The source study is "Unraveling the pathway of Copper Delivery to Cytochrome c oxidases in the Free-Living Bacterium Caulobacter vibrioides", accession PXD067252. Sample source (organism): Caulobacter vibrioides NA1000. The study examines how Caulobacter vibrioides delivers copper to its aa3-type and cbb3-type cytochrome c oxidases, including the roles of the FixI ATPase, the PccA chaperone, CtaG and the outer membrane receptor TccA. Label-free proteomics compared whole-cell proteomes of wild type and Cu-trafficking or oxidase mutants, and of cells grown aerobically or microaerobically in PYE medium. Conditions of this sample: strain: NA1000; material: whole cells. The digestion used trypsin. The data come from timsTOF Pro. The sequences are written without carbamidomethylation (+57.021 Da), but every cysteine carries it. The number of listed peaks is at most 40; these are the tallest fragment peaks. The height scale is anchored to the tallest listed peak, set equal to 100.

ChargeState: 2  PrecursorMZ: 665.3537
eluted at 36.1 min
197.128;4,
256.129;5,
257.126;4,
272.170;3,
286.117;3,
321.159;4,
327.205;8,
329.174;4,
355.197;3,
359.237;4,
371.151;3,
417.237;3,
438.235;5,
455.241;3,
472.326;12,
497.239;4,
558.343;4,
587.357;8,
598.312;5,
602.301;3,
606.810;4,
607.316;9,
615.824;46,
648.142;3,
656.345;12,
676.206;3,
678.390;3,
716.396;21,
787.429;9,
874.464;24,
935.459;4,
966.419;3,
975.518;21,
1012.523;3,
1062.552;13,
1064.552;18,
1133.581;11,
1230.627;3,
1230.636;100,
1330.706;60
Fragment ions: 359.237 y3; 472.326 y4; 587.357 y5; 716.396 y6; 787.429 y7; 874.464 y8; 975.518 y9; 1062.552 y10; 1133.581 y11; 1230.636 y12; 615.824 y12^2+; 197.128 b2; 355.197 b4; 606.810 y12-18^2+; 607.316 y12-17^2+; 438.235 b5-18; 327.205 a4; 656.345 precursor-18^2+; 256.129 PAS internal
Peptide: VPASTSAEDILAR
Assignment confidence: 99%
PTMs: none; Elemental formula: C56H96N16O21; Mass error: -0.6 ppm; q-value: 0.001; Protein: Carbamoyl phosphate synthase small chain (carA, Q9A4J7); Taxon: Caulobacter vibrioides; Measured neutral mass: 1328.693 Da; Termini: one end was not made by the enzyme